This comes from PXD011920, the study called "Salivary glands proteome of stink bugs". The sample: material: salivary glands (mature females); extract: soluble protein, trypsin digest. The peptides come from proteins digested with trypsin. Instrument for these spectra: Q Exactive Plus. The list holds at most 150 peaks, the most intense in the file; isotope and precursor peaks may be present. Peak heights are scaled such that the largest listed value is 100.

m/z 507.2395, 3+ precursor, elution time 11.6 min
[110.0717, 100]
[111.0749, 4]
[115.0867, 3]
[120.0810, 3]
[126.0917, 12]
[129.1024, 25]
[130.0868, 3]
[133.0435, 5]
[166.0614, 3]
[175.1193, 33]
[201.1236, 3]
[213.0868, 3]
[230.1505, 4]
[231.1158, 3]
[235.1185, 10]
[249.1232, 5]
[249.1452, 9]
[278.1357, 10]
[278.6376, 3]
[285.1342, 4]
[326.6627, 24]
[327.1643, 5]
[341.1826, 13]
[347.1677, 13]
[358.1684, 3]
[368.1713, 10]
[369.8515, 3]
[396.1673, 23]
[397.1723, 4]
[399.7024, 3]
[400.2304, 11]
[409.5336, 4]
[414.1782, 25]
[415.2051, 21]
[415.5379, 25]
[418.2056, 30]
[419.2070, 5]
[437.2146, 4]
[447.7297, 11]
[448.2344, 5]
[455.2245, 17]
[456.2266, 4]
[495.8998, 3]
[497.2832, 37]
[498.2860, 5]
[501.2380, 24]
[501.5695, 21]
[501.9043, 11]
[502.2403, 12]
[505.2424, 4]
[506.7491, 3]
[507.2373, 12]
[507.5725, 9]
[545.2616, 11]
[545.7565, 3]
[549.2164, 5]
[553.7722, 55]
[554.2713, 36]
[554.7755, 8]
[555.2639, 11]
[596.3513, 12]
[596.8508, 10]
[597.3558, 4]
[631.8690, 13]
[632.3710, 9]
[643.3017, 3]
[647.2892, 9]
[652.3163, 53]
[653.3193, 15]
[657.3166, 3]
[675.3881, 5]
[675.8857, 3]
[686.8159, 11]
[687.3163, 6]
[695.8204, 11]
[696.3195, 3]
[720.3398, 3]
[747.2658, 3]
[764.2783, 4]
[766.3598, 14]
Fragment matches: 175.1193 [y1 +R]; 347.1677 [y3 +GD]; 418.2056 [y4 +A]; 555.2639 [y5 +H]; 278.1357 [y5++]; 652.3163 [y6 +P]; 326.6627 [y6++]; 766.3598 [y7 +N]; 447.7297 [y8++ +K]; 505.2424 [y9++ +D]; 553.7722 [y10++ +P]; 415.2051 [y11+++ +H]; 414.1782 [b3 +EFH]; 545.2616 [y10-NH3++]; 396.1673 [b3-H2O]; 249.1232 [a2]; 501.2380 [parent-H2O+++]; 507.2373 [parent+++]; 213.0868 [int(PD)]; 235.1185 [int(HP)]; 285.1342 [int(FH)]; 341.1826 [int(PDK)]; 455.2245 [int(PDKN)]; 110.0717 [imm H]; 120.0810 [imm F]; 111.0749 [imm H isotope]; 278.6376 [y5++ isotope]; 327.1643 [y6++ isotope]; 397.1723 [b3-H2O isotope]; 415.5379 [y11+++ isotope]; 419.2070 [y4 isotope]; 448.2344 [y8++ isotope]; 456.2266 [int(PDKN) isotope]; 501.5695 [parent-H2O+++ isotope]; 501.9043 [parent-H2O+++ 2nd isotope]; 502.2403 [parent-H2O+++ 3rd isotope]; 507.5725 [parent+++ isotope]; 554.2713 [y10++ isotope]; 554.7755 [y10++ 2nd isotope]; 653.3193 [y6 isotope]
Candidate: EFHPDKNPHAGDR
How sure: confident, 99%
Theoretical neutral mass: 1518.6964 Da
Precursor error: +0.2 ppm
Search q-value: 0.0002
Neutral mass: 1518.697 Da
Residues the ladder does not order: E1-F2, G11-D12